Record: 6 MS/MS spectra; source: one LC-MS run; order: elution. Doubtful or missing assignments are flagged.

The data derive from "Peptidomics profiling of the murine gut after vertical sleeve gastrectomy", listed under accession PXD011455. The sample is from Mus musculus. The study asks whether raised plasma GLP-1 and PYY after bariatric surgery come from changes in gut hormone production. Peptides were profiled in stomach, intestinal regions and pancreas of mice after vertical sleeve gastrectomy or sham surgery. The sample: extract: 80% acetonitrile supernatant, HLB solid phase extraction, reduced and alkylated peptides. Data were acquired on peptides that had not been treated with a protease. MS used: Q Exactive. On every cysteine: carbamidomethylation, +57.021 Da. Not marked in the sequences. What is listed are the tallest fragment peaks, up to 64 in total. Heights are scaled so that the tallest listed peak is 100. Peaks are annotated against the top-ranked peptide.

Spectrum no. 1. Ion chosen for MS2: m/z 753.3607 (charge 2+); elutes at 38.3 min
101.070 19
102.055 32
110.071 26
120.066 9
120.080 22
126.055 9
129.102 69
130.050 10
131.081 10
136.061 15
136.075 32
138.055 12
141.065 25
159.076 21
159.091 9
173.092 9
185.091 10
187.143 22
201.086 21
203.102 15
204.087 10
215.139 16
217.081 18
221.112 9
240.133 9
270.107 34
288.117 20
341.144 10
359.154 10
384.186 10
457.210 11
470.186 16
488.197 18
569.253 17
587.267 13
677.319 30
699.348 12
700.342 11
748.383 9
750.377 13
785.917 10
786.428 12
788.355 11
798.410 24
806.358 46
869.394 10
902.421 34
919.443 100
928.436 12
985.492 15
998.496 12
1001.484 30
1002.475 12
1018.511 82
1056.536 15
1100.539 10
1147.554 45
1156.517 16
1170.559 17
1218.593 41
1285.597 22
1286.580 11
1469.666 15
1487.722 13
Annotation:
y1 120.07
y2 221.11
y6 677.32
y7 806.36
y8 919.44
y9 1018.51
y10 1147.55
y11 1218.59
b2 159.08
b3 288.12
b4 359.15
b5 488.20
b6 587.27
b7 700.34
b9 985.49
b10 1056.54
b11 1170.56
b12 1285.60
y1-18 102.06
y2-18 203.10
y7-18 788.36
y8-17 902.42
y9-17 1001.48
b2-18 141.07
b3-18 270.11
b4-18 341.14
b5-18 470.19
b6-18 569.25
a2 131.08
int EA-28 173.09
int EA 201.09
int DT 217.08
int RAND 457.21
Suggested sequence: GTEAEVLERANDTT (confident)
Measured neutral mass: 1504.707 Da

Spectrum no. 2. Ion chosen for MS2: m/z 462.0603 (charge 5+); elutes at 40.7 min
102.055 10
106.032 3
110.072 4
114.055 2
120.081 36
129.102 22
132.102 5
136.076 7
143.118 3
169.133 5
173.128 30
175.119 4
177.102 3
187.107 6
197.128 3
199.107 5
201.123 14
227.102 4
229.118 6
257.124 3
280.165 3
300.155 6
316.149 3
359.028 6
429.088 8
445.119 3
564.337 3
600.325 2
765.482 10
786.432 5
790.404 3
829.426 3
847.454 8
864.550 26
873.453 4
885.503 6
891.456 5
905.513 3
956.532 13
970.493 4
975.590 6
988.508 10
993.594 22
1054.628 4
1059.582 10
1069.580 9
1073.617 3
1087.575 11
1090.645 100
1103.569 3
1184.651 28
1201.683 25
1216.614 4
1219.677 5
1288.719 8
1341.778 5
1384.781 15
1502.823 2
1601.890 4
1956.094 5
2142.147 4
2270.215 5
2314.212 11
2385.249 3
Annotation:
y1 175.12
y6 765.48
y7 864.55
y8 993.59
y9 1090.65
y10 1219.68
b1 114.06
b7 790.40
b8 891.46
b9 988.51
b10 1087.58
b11 1216.61
y4-17 564.34
y8-18 975.59
y9-17 1073.62
y10-18 1201.68
b8-18 873.45
b9-18 970.49
a10 1059.58
int PV-28 169.13
int PV 197.13
int TP 199.11
int VE-28 201.12
int EP 227.10
int VE 229.12
int EVA 300.16
imm E 102.06
imm H 110.07
imm F 120.08
Suggested sequence: (ac)-AFKDTGKTPVEPEVAIHRIR (confident)
Measured neutral mass: 2305.265 Da

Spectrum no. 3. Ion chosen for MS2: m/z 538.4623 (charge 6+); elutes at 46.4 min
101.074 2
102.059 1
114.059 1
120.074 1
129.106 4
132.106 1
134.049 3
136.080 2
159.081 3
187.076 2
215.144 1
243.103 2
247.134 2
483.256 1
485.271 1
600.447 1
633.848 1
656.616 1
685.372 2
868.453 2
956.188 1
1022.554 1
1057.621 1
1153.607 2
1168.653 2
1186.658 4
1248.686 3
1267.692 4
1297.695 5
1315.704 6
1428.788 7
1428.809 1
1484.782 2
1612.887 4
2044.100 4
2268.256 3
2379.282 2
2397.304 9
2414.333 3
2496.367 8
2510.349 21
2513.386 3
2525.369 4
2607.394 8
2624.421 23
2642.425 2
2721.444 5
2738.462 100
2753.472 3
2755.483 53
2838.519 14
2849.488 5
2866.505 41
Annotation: no ion series assigned
Suggested sequence: not identified
Measured neutral mass: 3224.730 Da

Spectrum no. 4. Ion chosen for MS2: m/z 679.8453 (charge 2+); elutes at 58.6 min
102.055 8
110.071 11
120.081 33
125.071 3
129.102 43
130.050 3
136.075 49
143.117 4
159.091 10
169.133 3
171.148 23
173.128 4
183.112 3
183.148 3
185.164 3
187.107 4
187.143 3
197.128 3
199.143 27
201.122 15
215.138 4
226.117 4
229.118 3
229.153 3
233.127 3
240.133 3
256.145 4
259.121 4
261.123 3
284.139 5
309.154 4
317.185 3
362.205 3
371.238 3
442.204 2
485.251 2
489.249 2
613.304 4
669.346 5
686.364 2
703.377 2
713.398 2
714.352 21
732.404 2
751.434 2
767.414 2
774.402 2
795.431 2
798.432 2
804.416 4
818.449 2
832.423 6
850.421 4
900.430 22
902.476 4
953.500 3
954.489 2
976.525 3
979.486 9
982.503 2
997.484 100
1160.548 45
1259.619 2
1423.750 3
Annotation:
y3 485.25
y4 613.30
y5 714.35
y6 900.43
y7 997.48
y8 1160.55
y9 1259.62
b2 199.14
b3 362.21
y6-17^2 442.20
a2 171.15
int YP-28 233.13
int PW-28 256.15
int YP 261.12
int PW 284.14
int PWTQR 669.35
imm F 120.08
imm Y 136.08
imm W 159.09
Suggested sequence: VVYPWTQRYF (probable)
Measured neutral mass: 1357.676 Da

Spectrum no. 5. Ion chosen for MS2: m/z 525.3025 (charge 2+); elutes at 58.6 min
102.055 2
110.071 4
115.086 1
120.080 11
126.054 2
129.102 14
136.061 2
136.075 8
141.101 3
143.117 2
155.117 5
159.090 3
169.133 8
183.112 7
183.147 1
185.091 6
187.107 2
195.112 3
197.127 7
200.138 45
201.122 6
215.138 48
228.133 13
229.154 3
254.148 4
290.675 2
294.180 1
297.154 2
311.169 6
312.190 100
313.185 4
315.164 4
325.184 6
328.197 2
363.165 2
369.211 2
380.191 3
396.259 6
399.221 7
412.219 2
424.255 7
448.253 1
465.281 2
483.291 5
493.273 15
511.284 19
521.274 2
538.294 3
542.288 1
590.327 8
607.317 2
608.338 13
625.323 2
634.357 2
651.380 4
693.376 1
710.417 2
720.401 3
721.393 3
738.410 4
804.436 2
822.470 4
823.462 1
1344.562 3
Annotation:
y2 215.14
y3 312.19
y4 399.22
y9 822.47
b2 228.13
b3 325.18
b4 424.26
b6 538.29
b7 651.38
b8 738.41
y2-18 197.13
y3-18 294.18
y7-18 608.34
b6-17 521.27
b7-17 634.36
b8-18 720.40
a2 200.14
a4 396.26
a8 710.42
int LS-18 183.11
int SP 185.09
int PP 195.11
int LS 201.12
int PVG 254.15
int PVGG 311.17
int GGLS 315.16
int PVGGLS 511.28
Suggested sequence: NLPVGGLSPPV (confident)
Measured neutral mass: 1048.590 Da

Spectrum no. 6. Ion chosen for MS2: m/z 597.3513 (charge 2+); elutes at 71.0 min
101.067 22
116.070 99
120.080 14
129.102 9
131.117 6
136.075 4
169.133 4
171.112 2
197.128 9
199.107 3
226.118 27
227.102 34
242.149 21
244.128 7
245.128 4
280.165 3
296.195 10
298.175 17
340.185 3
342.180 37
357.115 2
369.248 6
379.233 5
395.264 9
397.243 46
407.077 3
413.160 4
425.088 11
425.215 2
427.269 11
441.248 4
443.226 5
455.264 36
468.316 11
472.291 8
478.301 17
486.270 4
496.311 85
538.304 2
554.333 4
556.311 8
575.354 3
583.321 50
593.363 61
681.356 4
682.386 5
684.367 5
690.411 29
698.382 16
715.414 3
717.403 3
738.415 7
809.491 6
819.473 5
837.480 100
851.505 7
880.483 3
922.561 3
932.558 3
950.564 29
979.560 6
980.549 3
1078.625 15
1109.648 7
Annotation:
y1 116.07
y2 244.13
y6 698.38
b2 199.11
b3 298.18
b4 397.24
b5 496.31
b6 593.36
b7 690.41
b8 837.48
b9 950.56
b10 1078.63
y2-18 226.12
y2-17 227.10
y3-17 340.19
y4-18 486.27
y6-17 681.36
b3-18 280.17
b4-18 379.23
b5-18 478.30
b6-18 575.35
b8-18 819.47
b9-18 932.56
a2 171.11
a4 369.25
a5 468.32
a8 809.49
int PV-28 169.13
int PV 197.13
int LQ 242.15
int PF 245.13
int PVV 296.20
int PPF 342.18
int PVVV 395.26
int VPPF 441.25
int PPFL 455.26
int PPFLQ 583.32
imm F 120.08
Suggested sequence: TPVVVPPFLQP (confident)
Measured neutral mass: 1192.688 Da